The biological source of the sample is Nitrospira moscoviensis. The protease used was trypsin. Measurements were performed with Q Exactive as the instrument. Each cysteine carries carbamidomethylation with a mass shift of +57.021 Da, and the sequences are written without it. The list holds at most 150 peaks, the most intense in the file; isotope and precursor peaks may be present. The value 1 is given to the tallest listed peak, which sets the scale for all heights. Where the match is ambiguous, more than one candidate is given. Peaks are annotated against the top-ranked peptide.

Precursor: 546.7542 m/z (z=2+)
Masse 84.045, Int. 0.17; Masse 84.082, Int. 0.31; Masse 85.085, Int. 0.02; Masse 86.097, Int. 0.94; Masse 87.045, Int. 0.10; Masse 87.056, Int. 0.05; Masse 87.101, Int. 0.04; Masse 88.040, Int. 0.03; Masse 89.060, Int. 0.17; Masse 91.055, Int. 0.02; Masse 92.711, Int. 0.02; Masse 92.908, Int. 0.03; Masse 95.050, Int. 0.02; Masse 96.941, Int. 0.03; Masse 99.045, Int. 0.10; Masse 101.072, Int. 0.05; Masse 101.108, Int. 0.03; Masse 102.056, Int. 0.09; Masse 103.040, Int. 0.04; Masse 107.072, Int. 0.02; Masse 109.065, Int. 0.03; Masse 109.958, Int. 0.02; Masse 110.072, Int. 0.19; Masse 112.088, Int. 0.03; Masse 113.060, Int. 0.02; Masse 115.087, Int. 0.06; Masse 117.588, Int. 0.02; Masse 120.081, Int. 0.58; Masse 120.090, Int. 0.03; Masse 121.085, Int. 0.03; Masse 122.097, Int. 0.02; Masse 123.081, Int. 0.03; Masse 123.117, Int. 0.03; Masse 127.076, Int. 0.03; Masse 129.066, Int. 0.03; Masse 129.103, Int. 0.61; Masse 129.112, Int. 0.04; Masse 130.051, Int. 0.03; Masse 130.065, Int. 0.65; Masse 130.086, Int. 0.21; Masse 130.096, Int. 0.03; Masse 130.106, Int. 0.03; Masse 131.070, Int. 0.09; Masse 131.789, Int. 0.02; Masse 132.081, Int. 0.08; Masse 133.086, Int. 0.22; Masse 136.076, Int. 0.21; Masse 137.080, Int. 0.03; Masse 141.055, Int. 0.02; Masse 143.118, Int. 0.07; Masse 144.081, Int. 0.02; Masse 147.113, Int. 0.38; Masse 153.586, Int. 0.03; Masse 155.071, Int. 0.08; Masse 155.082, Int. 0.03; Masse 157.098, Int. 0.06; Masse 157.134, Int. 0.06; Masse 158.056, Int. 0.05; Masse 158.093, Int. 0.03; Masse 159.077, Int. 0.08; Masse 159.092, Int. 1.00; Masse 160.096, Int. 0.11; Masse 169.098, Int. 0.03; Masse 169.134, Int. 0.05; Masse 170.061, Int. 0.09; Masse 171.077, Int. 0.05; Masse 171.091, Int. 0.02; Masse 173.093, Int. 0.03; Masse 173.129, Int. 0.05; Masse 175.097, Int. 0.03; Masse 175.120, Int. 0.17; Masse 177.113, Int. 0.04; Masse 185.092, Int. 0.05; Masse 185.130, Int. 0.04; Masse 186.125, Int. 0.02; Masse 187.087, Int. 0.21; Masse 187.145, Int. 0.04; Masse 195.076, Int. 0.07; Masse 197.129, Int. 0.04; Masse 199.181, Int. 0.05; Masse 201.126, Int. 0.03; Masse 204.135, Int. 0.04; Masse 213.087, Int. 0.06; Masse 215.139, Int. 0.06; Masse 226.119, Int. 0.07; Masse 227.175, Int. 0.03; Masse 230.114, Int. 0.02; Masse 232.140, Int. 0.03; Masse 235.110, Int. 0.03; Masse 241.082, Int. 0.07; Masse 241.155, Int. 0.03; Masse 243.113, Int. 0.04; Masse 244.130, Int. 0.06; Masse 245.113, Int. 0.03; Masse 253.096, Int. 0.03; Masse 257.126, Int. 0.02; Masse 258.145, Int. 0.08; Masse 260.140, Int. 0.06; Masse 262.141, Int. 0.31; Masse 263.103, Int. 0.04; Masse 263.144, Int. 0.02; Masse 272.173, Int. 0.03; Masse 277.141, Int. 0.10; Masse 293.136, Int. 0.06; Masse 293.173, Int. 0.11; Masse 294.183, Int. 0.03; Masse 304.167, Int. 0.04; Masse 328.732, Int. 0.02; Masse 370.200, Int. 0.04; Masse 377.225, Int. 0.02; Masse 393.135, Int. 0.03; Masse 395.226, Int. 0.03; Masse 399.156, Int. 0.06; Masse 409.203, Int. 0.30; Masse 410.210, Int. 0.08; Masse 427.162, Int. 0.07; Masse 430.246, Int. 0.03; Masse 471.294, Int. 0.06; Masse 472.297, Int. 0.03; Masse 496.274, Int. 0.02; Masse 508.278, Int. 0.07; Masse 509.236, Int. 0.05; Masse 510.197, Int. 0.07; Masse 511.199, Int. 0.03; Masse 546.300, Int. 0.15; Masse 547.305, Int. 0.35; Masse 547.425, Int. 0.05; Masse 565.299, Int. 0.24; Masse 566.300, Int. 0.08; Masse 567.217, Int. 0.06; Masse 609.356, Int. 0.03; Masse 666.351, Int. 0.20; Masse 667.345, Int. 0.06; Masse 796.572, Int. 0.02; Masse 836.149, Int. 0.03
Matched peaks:
| m/z | ion |
|---|---|
| 84.05 | a1 |
| 84.08 | immonium K-NH3 |
| 85.09 | immonium K-NH3 isotope |
| 88.04 | immonium D |
| 101.07 | immonium Q |
| 101.11 | immonium K |
| 102.06 | immonium E |
| 120.08 | immonium F |
| 121.09 | immonium F isotope |
| 129.10 | y1-H2O |
| 130.09 | y1-NH3 |
| 147.11 | y1 |
| 159.09 | immonium W |
| 160.10 | immonium W isotope |
| 213.09 | a2 |
| 241.08 | b2 |
| 244.13 | y2-H2O |
| 245.11 | y2-NH3 |
| 258.15 | int(TGV) |
| 262.14 | y2 |
| 263.14 | y2 isotope |
| 304.17 | int(GVF) |
| 427.16 | b3 |
| 508.28 | y4 |
| 510.20 | b4-H2O |
| 511.20 | b4-H2O isotope |
| 565.30 | y5 |
| 566.30 | y5 isotope |
| 567.22 | b5-H2O |
| 666.35 | y6 |
Hits: {"[Gln->pyro-Glu]-QEWTGVFDK": "very high, 99%"}
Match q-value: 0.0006; From protein: ATP synthase gamma chain (atpG, A0A0K2G6Y5); Residues: 135-143; Precursor neutral mass: 1091.494 Da; Order not fixed by the main ion series: Q1-E2, V6-F7